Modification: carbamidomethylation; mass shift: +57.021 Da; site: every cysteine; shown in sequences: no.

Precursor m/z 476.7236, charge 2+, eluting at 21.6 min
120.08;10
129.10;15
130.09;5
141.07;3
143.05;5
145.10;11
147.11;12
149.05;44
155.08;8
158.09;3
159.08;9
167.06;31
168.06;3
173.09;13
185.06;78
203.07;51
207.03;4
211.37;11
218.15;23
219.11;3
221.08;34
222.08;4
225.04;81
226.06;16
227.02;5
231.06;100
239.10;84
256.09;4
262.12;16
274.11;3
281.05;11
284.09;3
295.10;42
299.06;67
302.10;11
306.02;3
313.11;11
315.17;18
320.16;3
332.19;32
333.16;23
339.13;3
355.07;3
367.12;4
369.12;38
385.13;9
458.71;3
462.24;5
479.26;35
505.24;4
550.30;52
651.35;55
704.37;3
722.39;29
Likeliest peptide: DDATAFNAK (99%)
Mods: none; Formula: C40H61N11O16; Calculated monoisotopic mass: 951.4298 Da; Precursor mass error: +3.0 ppm; Bond coverage: 7 of 8; Precursor neutral mass: 951.433 Da; Order taken from the database: none
Ion assignments: y1 = 147.11, y2 = 218.15, y3 = 332.19, y4 = 479.26, y5 = 550.30, y6 = 651.35, y7 = 722.39, b2 = 231.06, b3 = 302.10, y1-H2O = 129.10, y1-NH3 = 130.09, y3-NH3 = 315.17, y4-NH3 = 462.24, y7-H2O = 704.37, b3-H2O = 284.09, b4-H2O = 385.13, a2 = 203.07, a3 = 274.11, int. TAF = 320.16, immonium F = 120.08

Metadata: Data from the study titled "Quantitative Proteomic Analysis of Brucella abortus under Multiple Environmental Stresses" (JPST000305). The sample under study is from Brucella abortus. Recorded for this sample: strain: 104-M; material: cells. The peptides come from proteins digested with trypsin. Instrument: Q Exactive.